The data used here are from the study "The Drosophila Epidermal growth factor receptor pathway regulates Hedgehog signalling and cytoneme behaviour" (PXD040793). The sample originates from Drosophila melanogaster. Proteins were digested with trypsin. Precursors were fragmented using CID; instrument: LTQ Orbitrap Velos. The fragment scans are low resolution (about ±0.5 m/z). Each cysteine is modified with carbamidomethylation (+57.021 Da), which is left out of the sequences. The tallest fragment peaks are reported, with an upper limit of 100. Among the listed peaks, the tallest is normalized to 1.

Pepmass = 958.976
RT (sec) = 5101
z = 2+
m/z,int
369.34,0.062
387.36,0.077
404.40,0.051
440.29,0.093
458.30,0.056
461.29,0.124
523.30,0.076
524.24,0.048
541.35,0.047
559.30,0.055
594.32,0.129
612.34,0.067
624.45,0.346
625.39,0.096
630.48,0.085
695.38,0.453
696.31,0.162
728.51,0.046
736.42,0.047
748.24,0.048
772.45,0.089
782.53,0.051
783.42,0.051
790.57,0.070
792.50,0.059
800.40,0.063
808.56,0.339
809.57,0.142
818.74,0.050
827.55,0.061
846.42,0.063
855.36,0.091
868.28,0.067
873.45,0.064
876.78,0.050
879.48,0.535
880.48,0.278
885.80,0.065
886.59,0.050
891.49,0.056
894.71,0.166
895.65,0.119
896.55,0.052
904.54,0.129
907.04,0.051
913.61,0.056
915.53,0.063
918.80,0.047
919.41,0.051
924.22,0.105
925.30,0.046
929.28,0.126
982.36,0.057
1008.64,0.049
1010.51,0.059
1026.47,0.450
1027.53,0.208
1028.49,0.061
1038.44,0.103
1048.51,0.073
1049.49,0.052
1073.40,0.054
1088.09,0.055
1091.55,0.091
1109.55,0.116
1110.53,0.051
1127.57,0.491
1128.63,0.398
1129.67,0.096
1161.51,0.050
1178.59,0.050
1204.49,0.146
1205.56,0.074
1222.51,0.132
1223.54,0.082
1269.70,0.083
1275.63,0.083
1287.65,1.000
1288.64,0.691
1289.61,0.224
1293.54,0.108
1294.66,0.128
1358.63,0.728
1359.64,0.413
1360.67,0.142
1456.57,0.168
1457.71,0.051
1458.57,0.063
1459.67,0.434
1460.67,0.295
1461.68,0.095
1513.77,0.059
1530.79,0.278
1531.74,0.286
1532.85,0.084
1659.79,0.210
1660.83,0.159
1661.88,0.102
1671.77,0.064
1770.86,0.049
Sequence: EKEATACTFALAYGSAVK (prob. 99%)
Share of listed intensity explained: 73%
Bond coverage: 14 of 17
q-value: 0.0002
Observed mass: 1915.937 Da
Fragment ions:
* 461.29 = y5+
* 624.45 = y6+
* 695.38 = y7+
* 808.56 = y8+
* 879.48 = y9+
* 1026.47 = y10+
* 1127.57 = y11+
* 1287.65 = y12+
* 1358.63 = y13+
* 1459.67 = y14+
* 1530.79 = y15+
* 1659.79 = y16+
* 894.71 = y17++
* 458.30 = b4+
* 559.30 = b5+
* 630.48 = b6+
* 891.49 = b8+
* 1038.44 = b9+
* 1222.51 = b11+
* 1293.54 = b12+
* 1456.57 = b13+
* 1671.77 = b16+
* 1008.64 = y10-H2O+
* 1269.70 = y12-H2O+
* 541.35 = b5-H2O+
* 612.34 = b6-H2O+
* 772.45 = b7-H2O+
* 873.45 = b8-H2O+
* 1091.55 = b10-H2O+
* 1204.49 = b11-H2O+
* 1275.63 = b12-H2O+
* 1010.51 = a9+
* 440.29 = b4-H2O+ or y9++
* 1109.55 = b10+ or y11-H2O+
* 625.39 = y6+ M+1
* 696.31 = y7+ M+1
* 809.57 = y8+ M+1
* 880.48 = y9+ M+1
* 1027.53 = y10+ M+1
* 1128.63 = y11+ M+1
* 1223.54 = b11+ M+1
* 1288.64 = y12+ M+1
* 1359.64 = y13+ M+1
* 1457.71 = b13+ M+1
* 1460.67 = y14+ M+1
* 1531.74 = y15+ M+1
* 1660.83 = y16+ M+1